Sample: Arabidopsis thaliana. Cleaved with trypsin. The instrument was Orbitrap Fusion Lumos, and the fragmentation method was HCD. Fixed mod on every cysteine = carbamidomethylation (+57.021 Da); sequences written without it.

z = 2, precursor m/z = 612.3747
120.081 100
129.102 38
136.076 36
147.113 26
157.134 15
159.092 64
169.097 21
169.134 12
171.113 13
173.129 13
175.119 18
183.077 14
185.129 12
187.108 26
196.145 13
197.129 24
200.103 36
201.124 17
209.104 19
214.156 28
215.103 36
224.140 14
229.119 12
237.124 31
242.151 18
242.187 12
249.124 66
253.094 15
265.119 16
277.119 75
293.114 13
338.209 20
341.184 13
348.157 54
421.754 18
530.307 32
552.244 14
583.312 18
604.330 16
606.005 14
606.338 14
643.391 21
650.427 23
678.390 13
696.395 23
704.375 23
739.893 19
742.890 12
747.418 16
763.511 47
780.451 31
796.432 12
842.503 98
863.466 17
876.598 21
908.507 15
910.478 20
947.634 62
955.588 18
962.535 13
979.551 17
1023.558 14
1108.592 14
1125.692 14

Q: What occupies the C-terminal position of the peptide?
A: Lysine, symbol K.

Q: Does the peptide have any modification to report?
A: No, nothing to report.

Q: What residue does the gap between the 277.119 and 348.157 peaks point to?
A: The gap comes to 71.038. The residue that fits is alanine (A), residue mass 71.037.

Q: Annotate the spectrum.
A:
- y1, 147.113
- y5, 650.427
- y6, 763.511
- y7, 876.598
- y8, 947.634
- b2, 277.119
- b3, 348.157
- y1-18, 129.102
- a2, 249.124
- immonium F, 120.081
- immonium Y, 136.076

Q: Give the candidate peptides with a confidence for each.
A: FEAIIYVLKK
Confidence in the match: very high

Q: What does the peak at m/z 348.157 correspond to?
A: m/z 348.157: b3, the first 3 residues (FEA), charge 1+.

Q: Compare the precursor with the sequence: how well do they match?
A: Against the calculated m/z of 612.3735, the error is +1.9 ppm.

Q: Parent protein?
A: Elongation factor Tu, chloroplastic (TUFA, P17745), residues 382 to 391 (shared; other genes: 1).

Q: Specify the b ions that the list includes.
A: b2 and b3.